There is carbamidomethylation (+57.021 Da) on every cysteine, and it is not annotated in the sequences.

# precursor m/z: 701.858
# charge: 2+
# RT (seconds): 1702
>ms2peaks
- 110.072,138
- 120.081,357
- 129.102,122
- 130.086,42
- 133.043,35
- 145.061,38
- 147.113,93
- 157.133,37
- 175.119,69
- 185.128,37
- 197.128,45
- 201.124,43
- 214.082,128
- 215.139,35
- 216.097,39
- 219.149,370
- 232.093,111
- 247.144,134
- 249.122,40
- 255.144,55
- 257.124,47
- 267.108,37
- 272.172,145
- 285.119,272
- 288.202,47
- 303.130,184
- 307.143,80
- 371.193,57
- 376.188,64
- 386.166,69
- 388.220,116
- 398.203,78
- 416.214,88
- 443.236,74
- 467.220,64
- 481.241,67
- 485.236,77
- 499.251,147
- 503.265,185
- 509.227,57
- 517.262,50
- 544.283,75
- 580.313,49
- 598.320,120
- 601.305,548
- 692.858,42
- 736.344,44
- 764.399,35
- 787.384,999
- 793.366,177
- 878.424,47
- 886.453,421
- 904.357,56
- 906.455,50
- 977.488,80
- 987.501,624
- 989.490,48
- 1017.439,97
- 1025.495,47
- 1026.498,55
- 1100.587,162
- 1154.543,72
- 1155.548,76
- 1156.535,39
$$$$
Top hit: SGSALTVWGTGNPR (confidence 99%)
PTMs: none | Monoisotopic mass: 1401.7001 Da | Explained intensity: 60% | Protein match: GDP-L-fucose synthase (GFUS, Q13630) | Protein's organism: Homo sapiens | Order not shown by the fragments: S1-G2, G11-N12
Fragment annotation:
ion	m/z
y7	787.384
y9	987.501
y6	601.305
y8	886.453
b4-H2O	285.119
b4	303.130
y10	1100.587
b6-H2O	499.251
y2	272.172
b3-H2O	214.082
b7-H2O	598.320
a5	388.220
b3	232.093
b5	416.214
b5-H2O	398.203
y5	544.283
y4	443.236
y1	175.119
y2-NH3	255.144
b6	517.262
internal LT-H2O	197.128
internal TV	201.124
parent-H2O++	692.858
internal GSA	216.097
b2	145.061
internal AL-CO	157.133
internal AL	185.128
internal LT	215.139

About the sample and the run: Biological source: Homo sapiens. The sample: run type: fraction series; strain: Hep3B; material: cells; health: hepatocellular carcinoma; method: Q Exactive, data-dependent LC-MS/MS; fraction: fraction 11. Fragmentation type: HCD.